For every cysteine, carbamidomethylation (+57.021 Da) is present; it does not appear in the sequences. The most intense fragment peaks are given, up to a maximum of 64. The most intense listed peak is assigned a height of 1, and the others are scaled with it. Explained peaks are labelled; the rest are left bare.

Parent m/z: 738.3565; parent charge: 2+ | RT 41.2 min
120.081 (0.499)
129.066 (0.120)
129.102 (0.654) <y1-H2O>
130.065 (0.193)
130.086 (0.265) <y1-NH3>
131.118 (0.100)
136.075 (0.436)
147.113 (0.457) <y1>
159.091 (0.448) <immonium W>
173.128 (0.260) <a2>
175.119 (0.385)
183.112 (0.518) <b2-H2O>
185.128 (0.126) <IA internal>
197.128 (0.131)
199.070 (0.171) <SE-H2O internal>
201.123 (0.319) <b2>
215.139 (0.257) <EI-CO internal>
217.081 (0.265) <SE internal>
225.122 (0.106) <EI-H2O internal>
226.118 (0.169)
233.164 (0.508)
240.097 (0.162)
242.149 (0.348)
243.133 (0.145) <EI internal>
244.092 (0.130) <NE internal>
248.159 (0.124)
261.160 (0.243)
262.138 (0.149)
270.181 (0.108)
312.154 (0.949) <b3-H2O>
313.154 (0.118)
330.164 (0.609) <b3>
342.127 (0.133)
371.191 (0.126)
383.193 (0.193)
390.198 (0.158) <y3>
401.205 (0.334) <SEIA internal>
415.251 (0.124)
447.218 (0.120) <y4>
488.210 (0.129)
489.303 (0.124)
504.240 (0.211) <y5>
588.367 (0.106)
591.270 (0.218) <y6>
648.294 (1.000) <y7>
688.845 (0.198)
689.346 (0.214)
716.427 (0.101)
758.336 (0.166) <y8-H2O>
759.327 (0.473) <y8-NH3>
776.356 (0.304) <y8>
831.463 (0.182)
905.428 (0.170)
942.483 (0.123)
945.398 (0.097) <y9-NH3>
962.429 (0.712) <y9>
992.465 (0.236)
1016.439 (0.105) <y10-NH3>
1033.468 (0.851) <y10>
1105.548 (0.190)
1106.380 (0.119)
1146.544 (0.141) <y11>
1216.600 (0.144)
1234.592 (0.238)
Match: LSEIAWQGSGGNEK
Match confidence: 0.99
Lower-ranked matches: n/a
Elemental formula: C63H98N18O23; Monoisotopic mass: 1474.7052 Da; Explained intensity: 61%; Bond coverage: 11 of 13; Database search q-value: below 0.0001; From protein: Intraflagellar transport protein 172 homolog (Ift172, Q6VH22); Protein positions: 387-400; Residues the ladder does not order: L1-S2, N12-E13

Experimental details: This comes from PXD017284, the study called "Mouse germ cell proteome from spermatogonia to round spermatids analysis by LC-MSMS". The specimen is from Mus musculus. The sample: material: male germ cells; time: round spermatids; fraction: fraction 1. Proteins were subjected to digestion with trypsin. Acquisition details: instrument Q Exactive HF, fragmentation HCD.